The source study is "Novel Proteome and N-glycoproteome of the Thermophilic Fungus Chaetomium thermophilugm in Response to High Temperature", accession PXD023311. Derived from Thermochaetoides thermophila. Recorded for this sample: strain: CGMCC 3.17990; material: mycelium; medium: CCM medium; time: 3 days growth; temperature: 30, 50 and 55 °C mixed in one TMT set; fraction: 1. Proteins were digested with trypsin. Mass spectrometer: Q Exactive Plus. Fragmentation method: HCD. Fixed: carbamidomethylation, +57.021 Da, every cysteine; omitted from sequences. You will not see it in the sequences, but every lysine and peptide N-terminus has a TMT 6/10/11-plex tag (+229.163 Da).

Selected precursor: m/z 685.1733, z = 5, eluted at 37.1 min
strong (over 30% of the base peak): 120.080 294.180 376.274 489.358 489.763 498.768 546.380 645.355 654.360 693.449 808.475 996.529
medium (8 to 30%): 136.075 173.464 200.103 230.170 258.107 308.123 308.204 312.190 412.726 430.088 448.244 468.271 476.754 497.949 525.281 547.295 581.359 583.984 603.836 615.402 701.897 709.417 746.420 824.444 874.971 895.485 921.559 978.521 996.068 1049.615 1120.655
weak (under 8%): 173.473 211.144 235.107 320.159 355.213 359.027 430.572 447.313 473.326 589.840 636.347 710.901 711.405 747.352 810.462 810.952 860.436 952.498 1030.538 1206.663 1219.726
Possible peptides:
1. THLQDATPLTLAQEFSGYVAQLDFGIK | high
Modified residues: only the fixed ones; Theoretical neutral mass: 3420.8335 Da; Backbone bonds with an ion: 21 of 26
Labelled peaks:
- 120.080: imm(F)
- 136.075: imm(Y)
- 200.103: internal-AQ
- 211.144: internal-PL
- 230.170: intact tag
- 235.107: internal-FS
- 258.107: internal-QE
- 294.180: internal-TPL-H2O
- 308.123: internal-SGY
- 312.190: internal-TPL
- 320.159: internal-GYV
- 355.213: b4^2
- 376.274: y1
- 412.726: b5^2
- 448.244: b6^2
- 468.271: b2
- 489.358: y2
- 489.763: b7-H2O^2
- 498.768: b7^2
- 546.380: y3
- 547.295: b8^2
- 581.359: b3
- 603.836: b9^2
- 645.355: b10-H2O^2
- 654.360: b10^2
- 693.449: y4
- 701.897: b11-H2O^2
- 709.417: b4
- 710.901: b11^2
- 711.405: y11-H2O^2
- 746.420: b12^2
- 808.475: y5
- 824.444: b5
- 874.971: b14^2
- 895.485: b6
- 921.559: y6
- 978.521: b7-H2O
- 996.529: b7
- 1049.615: y7
- 1120.655: y8
- 1206.663: b9
- 1219.726: y9